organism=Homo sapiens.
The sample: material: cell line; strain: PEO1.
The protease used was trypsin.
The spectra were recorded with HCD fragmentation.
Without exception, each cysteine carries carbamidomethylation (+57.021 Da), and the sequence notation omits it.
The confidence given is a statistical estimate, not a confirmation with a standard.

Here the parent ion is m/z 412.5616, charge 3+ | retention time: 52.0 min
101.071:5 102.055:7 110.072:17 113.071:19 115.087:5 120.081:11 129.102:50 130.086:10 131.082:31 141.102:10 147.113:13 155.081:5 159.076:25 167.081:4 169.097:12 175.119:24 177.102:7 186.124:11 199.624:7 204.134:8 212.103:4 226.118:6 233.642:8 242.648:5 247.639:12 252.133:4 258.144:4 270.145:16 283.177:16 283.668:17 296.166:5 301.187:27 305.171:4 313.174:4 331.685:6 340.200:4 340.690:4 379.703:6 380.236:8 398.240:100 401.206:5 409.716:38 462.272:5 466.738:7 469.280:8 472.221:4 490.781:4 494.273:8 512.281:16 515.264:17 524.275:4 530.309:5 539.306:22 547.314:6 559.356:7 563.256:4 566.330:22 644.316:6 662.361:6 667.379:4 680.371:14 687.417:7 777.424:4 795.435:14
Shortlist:
- GTPGKGATPAPPGK (confidence 0.99)
Calculated mass: 1234.6670 Da; Mass error: -3.2 ppm; Intensity explained: 60%; Cleavages seen: 11 of 13; Protein: Treacle protein (TCOF1, Q13428); Position in protein: 309-322; Stretches of unproven order: G1-T2, G6-A7
Interpreted peaks: [(147.113, "y1 +K"), (204.134, "y2 +G"), (301.187, "y3 +P"), (398.240, "y4 +P"), (199.624, "y4^2+"), (469.280, "y5 +A"), (566.330, "y6 +P"), (283.668, "y6^2+"), (667.379, "y7 +T"), (795.435, "y9 +GA"), (462.272, "y10^2+ +K"), (490.781, "y11^2+ +G"), (539.306, "y12^2+ +P"), (159.076, "b2 +GT"), (129.102, "y1-H2O"), (130.086, "y1-NH3"), (186.124, "y2-H2O"), (283.177, "y3-H2O"), (777.424, "y9-H2O"), (131.082, "a2"), (141.102, "int. PA-CO"), (155.081, "int. PG"), (169.097, "int. PA"), (252.133, "int. PPG"), (270.145, "int. ATP"), (340.200, "int. PGKG"), (512.281, "int. PGKGAT")]